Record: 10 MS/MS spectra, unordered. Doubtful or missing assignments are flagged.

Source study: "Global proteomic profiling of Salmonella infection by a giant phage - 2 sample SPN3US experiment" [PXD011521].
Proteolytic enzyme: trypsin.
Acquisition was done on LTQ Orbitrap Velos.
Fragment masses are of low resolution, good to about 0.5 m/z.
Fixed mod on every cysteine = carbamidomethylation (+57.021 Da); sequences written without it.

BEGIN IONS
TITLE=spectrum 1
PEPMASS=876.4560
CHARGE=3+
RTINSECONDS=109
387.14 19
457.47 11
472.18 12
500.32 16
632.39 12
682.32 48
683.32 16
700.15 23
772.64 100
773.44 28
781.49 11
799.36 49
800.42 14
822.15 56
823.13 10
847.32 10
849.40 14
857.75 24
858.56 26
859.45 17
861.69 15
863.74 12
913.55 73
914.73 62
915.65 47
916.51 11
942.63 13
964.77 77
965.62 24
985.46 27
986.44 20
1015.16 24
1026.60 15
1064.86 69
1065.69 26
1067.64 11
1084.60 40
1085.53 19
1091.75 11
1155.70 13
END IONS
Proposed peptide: (+42.01)-DDNITVVWVPGAYELPLATEALAK
Probability: 0.35
Marked peaks:
* 632.39 = y6
* 913.55 = y9
* 457.47 = y9^2
* 1026.60 = y10
* 1155.70 = y11
* 772.64 = y15^2
* 822.15 = y16^2
* 964.77 = y18^2
* 1064.86 = y20^2
* 387.14 = b3
* 500.32 = b4
* 799.36 = b7
* 985.46 = b8
* 1084.60 = b9
* 682.32 = b6-H2O
* 472.18 = a4
* 800.42 = b7+i
* 986.44 = b8+i
* 1085.53 = b9+i

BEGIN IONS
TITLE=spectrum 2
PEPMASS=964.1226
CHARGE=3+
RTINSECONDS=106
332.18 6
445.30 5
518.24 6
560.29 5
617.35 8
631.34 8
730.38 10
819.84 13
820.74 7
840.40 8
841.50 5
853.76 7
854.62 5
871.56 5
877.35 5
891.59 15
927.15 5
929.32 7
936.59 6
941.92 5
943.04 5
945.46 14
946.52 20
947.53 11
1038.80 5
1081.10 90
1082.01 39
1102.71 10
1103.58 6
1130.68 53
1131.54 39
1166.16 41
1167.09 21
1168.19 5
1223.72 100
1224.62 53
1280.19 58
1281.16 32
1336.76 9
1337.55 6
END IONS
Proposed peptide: FAIIDAVN(-17.03)GDEYLSGLAECFHLPEAR
Probability: 0.35
Marked peaks:
* 946.52 = y16^2
* 1081.10 = y19^2
* 1130.68 = y20^2
* 1166.16 = y21^2
* 1223.72 = y22^2
* 1280.19 = y23^2
* 853.76 = y23^3
* 1336.76 = y24^2
* 891.59 = y24^3
* 332.18 = b3
* 445.30 = b4
* 560.29 = b5
* 631.34 = b6
* 730.38 = b7

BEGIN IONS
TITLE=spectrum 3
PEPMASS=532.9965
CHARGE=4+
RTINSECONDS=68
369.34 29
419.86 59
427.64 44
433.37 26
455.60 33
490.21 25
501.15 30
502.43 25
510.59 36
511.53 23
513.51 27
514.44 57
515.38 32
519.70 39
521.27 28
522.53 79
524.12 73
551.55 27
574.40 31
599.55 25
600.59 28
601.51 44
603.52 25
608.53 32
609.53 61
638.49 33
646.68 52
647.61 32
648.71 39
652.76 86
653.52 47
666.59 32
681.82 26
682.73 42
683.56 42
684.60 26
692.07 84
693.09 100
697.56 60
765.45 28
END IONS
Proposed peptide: ATLQHDVFDTFPADW(+15.99)HGR
Probability: 0.40
Other contenders: ATLQHDVFDTFP(+15.99)ADWHGR (0.25); ATLQHDVFDTFPADWH(+15.99)GR (0.10)
Marked peaks, taking the likeliest candidate:
* 369.34 = y3
* 609.53 = y10^2
* 682.73 = y11^2
* 765.45 = b7
* 514.44 = b9^2
* 638.49 = b11^2

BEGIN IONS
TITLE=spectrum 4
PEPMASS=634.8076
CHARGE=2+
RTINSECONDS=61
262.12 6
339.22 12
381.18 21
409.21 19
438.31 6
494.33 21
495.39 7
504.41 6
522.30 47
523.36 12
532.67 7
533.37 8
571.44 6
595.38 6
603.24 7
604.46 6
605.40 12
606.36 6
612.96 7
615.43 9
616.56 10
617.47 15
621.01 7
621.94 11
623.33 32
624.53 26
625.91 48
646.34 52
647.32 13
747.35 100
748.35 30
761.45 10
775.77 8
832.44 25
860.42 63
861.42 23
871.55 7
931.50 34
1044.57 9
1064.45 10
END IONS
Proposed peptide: GFGFITPE(+14.02)DGSK
Probability: 0.60
Other contenders: GFGFITPED(+14.02)GSK (0.20)
Marked peaks, taking the likeliest candidate:
* 646.34 = y6
* 747.35 = y7
* 860.42 = y8
* 1064.45 = y10
* 532.67 = y10^2
* 262.12 = b3
* 409.21 = b4
* 522.30 = b5
* 623.33 = b6
* 605.40 = b6-H2O
* 381.18 = a4
* 494.33 = a5
* 595.38 = a6
* 625.91 = precursor-H2O^2
* 523.36 = b5+i
* 647.32 = y6+i
* 748.35 = y7+i
* 861.42 = y8+i

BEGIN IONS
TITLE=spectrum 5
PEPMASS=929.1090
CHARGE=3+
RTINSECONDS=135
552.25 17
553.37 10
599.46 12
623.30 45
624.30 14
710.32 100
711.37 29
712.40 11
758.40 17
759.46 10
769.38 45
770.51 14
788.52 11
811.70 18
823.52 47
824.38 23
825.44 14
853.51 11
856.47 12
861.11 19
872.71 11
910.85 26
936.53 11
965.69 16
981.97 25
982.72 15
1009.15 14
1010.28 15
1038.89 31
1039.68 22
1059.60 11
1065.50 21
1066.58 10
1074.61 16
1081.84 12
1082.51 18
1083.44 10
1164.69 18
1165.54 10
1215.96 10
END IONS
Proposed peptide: DQIIEAVSAM(+31.99)SVMDVVELISAM(+15.99)EEK
Probability: 0.25
Other contenders: DQIIEAVSAMSVM(+31.99)DVVELISAM(+15.99)EEK (0.15)
Marked peaks, taking the likeliest candidate:
* 552.25 = y4
* 623.30 = y5
* 710.32 = y6
* 823.52 = y7
* 936.53 = y8
* 1065.50 = y9
* 1164.69 = y10
* 965.69 = y17^2
* 1009.15 = y18^2
* 599.46 = b5
* 769.38 = b7
* 856.47 = b8
* 811.70 = b15^2
* 861.11 = b16^2
* 981.97 = b18^2
* 1038.89 = b19^2
* 1082.51 = b20^2
* 624.30 = y5+i
* 711.37 = y6+i
* 770.51 = b7+i
* 824.38 = y7+i
* 1066.58 = y9+i
* 1165.54 = y10+i

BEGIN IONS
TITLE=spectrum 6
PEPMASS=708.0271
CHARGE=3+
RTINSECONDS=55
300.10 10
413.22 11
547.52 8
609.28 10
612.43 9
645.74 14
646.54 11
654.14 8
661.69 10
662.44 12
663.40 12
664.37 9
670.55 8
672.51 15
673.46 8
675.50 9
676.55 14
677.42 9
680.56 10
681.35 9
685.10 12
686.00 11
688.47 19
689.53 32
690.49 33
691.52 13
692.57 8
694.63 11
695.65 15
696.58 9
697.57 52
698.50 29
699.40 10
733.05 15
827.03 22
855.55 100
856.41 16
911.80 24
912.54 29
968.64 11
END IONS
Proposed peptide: GEILGGMAAVEQPEKPAAQ(+0.98)PK
Probability: 0.45
Other contenders: GEILGGMAAVEQ(+0.98)PEKPAAQPK (0.35)
Marked peaks, taking the likeliest candidate:
* 697.57 = y13^2
* 733.05 = y14^2
* 827.03 = y16^2
* 855.55 = y17^2
* 968.64 = y19^2
* 300.10 = b3
* 413.22 = b4
* 612.43 = y6 or y11^2

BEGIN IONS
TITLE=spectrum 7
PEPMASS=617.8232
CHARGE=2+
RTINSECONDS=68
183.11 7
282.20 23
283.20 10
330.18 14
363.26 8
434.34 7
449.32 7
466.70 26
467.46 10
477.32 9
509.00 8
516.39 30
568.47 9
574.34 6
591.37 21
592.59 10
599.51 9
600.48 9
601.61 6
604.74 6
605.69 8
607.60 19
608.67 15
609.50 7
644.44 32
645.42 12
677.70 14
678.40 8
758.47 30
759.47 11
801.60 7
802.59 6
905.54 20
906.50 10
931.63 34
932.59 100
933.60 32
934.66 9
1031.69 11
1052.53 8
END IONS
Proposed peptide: (+26.02)-VGFFNPIASEK
Probability: 0.85
Marked peaks:
* 363.26 = y3
* 434.34 = y4
* 644.44 = y6
* 758.47 = y7
* 905.54 = y8
* 1052.53 = y9
* 183.11 = b2
* 330.18 = b3
* 477.32 = b4
* 591.37 = b5
* 801.60 = b7
* 574.34 = b5-NH3
* 449.32 = a4
* 645.42 = y6+i
* 759.47 = y7+i
* 906.50 = y8+i

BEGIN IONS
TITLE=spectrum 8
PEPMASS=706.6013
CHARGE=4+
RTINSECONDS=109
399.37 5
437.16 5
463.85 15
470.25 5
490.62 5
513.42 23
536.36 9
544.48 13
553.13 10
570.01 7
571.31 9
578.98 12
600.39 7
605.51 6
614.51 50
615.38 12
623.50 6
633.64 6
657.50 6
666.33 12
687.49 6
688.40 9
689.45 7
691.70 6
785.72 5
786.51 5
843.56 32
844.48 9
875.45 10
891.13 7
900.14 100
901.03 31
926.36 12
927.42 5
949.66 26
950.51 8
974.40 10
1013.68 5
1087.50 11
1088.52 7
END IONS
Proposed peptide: (+26.02)-LGAMATINQVIDQETAQLVAEEMGHK
Probability: 0.35
Marked peaks:
* 657.50 = y12^2
* 843.56 = y15^2
* 600.39 = y16^3
* 949.66 = y17^2
* 470.25 = b5
* 926.36 = b9
* 463.85 = b9^2
* 513.42 = b10^2
* 553.13 = b6-H2O
* 666.33 = b7-H2O
* 571.31 = b6 or y10^2
* 900.14 = y16^2 or y8
* 927.42 = b9+i

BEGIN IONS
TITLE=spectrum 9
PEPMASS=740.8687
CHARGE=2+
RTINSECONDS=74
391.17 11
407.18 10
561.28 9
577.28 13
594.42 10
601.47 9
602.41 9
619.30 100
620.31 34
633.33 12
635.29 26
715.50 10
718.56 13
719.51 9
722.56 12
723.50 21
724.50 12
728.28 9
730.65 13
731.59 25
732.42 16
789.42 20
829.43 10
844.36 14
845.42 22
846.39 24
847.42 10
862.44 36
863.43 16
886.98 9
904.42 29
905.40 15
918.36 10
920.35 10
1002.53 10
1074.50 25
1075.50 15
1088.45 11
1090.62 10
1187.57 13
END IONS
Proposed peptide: no peptide assigned

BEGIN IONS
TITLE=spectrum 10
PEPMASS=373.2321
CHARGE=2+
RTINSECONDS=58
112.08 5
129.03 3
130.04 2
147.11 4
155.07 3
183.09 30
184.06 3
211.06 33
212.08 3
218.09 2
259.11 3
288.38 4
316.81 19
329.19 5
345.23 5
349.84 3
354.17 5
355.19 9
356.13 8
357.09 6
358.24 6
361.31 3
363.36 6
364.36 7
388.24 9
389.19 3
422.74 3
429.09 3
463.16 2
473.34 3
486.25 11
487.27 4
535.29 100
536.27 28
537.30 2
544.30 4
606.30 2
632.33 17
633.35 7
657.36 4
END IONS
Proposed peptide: (+26.02)-LAFAGLK
Probability: 0.75
Other contenders: (+26.02)-LAFAGIK (0.10)
Marked peaks, taking the likeliest candidate:
* 147.11 = y1
* 388.24 = y4
* 535.29 = y5
* 606.30 = y6
* 211.06 = b2
* 358.24 = b3
* 486.25 = b5
* 112.08 = a1
* 183.09 = a2
* 389.19 = y4+i
* 487.27 = b5+i
* 536.27 = y5+i